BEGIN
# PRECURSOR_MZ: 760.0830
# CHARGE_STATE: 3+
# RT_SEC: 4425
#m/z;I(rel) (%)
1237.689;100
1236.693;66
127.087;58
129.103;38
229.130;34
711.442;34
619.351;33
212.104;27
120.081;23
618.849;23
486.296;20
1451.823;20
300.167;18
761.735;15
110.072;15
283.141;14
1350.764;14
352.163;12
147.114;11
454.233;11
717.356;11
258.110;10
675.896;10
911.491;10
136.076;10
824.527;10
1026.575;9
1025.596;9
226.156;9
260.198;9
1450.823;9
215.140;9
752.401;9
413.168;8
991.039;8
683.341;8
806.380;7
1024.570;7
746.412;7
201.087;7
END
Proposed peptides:
  GK(+43.01)ASAGAEITLPDAELPKPELK (confidence 35%)
  another sequence or form (confidence 65%)
Observed mass: 2277.227 Da
Fragment annotation: 1237.689: y11 M+1; 1236.693: y11; 129.103: y1-H2O; 229.130: b2; 711.442: y6; 619.351: y11^2 M+1; 212.104: b2-NH3; 618.849: y11^2; 486.296: y4; 300.167: b3; 283.141: b3-NH3; 147.114: y1; 258.110: int(GAE); 824.527: y7; 260.198: y2; 1450.823: y13; 413.168: int(PDAE)

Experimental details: Organisms in this study: Anolis carolinensis and Pogona vitticeps. The sample: material: back skin. For digestion, trypsin was used. The instrument was Orbitrap Exploris 480, and the fragmentation method was HCD.